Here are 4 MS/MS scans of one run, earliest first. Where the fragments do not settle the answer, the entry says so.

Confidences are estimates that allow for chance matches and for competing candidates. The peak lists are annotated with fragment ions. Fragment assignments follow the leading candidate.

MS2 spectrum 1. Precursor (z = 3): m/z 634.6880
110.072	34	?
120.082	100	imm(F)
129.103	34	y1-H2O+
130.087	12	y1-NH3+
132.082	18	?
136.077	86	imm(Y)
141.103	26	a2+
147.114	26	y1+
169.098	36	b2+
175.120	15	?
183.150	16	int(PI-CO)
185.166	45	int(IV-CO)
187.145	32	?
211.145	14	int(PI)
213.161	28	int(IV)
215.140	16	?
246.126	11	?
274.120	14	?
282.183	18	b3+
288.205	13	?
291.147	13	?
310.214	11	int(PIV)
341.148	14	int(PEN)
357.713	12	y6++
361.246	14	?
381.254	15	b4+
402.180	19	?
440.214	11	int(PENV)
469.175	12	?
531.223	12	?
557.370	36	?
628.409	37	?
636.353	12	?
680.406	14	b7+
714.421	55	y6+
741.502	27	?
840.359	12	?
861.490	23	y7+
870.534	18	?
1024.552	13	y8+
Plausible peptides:
#1 APIVIADPTYFPENVKK (0.99)

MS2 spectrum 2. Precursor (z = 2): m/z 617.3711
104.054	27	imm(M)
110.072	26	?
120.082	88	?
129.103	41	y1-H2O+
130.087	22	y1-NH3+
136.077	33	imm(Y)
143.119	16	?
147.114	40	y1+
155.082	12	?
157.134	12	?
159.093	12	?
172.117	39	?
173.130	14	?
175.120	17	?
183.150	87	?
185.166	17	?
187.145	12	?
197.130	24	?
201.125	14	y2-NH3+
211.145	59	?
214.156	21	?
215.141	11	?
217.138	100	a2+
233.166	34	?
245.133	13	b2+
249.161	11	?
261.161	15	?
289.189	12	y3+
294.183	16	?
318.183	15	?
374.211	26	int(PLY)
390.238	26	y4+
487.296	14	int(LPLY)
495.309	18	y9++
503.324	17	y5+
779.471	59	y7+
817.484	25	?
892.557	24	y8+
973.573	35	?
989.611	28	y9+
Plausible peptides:
#1 MLPLYLLTAAK (0.90)

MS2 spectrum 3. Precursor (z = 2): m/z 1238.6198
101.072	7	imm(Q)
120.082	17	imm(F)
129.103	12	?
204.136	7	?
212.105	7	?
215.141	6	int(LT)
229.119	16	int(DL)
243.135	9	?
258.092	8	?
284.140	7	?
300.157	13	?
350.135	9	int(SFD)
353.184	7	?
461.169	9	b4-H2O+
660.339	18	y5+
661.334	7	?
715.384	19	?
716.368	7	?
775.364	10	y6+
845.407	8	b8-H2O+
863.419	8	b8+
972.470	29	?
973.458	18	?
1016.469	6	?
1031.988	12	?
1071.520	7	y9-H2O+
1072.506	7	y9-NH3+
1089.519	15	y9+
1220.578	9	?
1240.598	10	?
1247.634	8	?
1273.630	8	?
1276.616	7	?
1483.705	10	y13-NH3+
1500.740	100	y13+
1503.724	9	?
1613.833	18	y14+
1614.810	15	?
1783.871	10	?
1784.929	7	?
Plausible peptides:
#1 ESFDLTGLLPSQVNSLDEQVER (0.60)
#2 another sequence or form (0.40)

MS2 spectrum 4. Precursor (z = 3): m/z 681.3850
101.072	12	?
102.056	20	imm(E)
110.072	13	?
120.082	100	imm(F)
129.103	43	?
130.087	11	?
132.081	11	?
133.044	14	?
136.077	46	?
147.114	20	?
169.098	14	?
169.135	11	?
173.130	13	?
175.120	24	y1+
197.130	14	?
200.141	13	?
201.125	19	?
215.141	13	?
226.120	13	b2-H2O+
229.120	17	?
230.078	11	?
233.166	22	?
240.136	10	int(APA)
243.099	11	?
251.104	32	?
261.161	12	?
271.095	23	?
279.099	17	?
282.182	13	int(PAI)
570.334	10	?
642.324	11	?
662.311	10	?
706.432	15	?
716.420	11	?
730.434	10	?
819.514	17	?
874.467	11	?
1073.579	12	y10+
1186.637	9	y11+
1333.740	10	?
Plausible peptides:
#1 DKAPAIIFIDELDAIGGKR (0.60)
#2 another sequence or form (0.40)

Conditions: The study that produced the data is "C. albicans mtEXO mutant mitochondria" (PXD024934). This one is from Candida albicans. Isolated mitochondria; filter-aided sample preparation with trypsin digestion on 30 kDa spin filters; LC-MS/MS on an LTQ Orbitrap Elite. The sample: material: isolated mitochondria; extract: FASP trypsin digest. Proteolysis was carried out with trypsin. Spectra from LTQ Orbitrap Elite, fragmentation method HCD.